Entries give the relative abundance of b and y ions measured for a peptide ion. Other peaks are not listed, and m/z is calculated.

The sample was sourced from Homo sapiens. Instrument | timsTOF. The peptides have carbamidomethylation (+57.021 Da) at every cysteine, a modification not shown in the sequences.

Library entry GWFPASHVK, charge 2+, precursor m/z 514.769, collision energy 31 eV
(244.108,63) b2
(470.272,58) y4
(488.229,53) b4
(541.309,56) y5
(638.362,100) y6
(783.357,25) b7
(785.430,25) y7

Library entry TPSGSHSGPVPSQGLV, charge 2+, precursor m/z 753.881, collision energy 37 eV
(288.192,35) y3
(416.250,56) y4
(430.193,32) b5
(567.252,6) b6
(600.335,98) y6
(654.284,25) b7
(699.404,12) y7
(711.306,29) b8
(853.478,25) y9
(907.427,100) b10
(1004.480,25) b11
(1091.512,19) b12
(1276.592,15) b14
(1308.654,35) y14

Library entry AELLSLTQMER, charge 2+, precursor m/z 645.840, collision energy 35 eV
(304.162,73) y2
(314.171,37) b3
(427.255,63) b4
(435.202,40) y3
(563.261,35) y4
(664.308,88) y5
(728.419,51) b7
(777.392,67) y6
(864.424,100) y7
(977.508,97) y8
(1090.593,44) y9

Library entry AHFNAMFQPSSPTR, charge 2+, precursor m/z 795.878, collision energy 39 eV
(209.103,100) b2
(356.172,60) b3
(373.219,43) y3
(470.215,63) b4
(644.336,87) y6
(672.292,18) b6
(772.395,48) y7
(819.361,43) b7
(919.463,31) y8
(947.419,69) b8
(1044.472,26) b9
(1050.504,29) y9
(1121.541,57) y10
(1131.504,14) b10
(1218.536,29) b11
(1235.584,47) y11
(1382.652,6) y12

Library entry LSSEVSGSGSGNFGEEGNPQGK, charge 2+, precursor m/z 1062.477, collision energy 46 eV
(429.246,58) y4
(516.266,25) b5
(600.310,31) y6
(603.298,17) b6
(660.320,17) b7
(729.353,14) y7
(747.352,32) b8
(804.373,40) b9
(891.405,26) b10
(915.417,35) y9
(1062.470,100) b12
(1062.485,22) y10
(1176.528,12) y11
(1209.538,47) b13
(1377.603,21) y14
(1521.656,33) y16
(1524.645,6) b16
(1608.688,25) y17

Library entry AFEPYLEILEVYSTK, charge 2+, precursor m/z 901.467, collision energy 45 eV
(219.113,56) b2
(335.193,13) y3
(348.155,89) b3
(445.208,37) b4
(498.256,100) y4
(597.324,49) y5
(608.271,46) b5
(721.356,43) b6
(726.367,93) y6
(839.451,59) y7
(850.398,57) b7
(952.535,45) y8
(963.482,31) b8
(1081.578,37) y9
(1194.662,45) y10
(1454.778,31) y12

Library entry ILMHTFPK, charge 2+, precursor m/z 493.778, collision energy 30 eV
(227.175,100) b2
(244.166,50) y2
(492.282,54) y4
(596.323,40) b5
(629.341,75) y5
(760.381,48) y6
(873.465,79) y7